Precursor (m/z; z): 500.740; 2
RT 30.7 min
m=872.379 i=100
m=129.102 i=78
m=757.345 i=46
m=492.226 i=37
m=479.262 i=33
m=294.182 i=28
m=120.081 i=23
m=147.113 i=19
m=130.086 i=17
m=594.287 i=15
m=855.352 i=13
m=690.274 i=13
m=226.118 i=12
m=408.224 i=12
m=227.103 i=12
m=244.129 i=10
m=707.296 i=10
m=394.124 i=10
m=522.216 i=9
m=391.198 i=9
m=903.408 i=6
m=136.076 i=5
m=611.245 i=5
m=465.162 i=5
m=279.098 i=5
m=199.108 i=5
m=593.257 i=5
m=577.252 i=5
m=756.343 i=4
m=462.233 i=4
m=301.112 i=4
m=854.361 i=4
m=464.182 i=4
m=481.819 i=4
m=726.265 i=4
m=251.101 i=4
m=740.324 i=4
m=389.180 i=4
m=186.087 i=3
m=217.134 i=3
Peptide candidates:
  KDYDANFK 99%
Modifications: none
Bond coverage: 7 of 7
Organism: Homo sapiens
Precursor neutral mass: 999.465 Da
Marked peaks:
872.379 → y7
129.102 → y1-18
757.345 → y6
492.226 → prec-17^2
479.262 → y4
294.182 → y2
120.081 → Imm-F
147.113 → y1
130.086 → y1-17
594.287 → y5
855.352 → y7-17
690.274 → b6-17
226.118 → b2-18
408.224 → y3
227.103 → b2-17
244.129 → b2
707.296 → b6
394.124 → int. DYD
522.216 → b4
391.198 → y3-17
136.076 → Imm-Y
465.162 → int. DYDA
279.098 → int. DY
593.257 → b5
462.233 → y4-17
301.112 → int. DAN
854.361 → b7
251.101 → int. DY-28
740.324 → y6-17
389.180 → b3-18
186.087 → int. AN

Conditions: Sample organism: Homo sapiens. Fragmentation was carried out by HCD.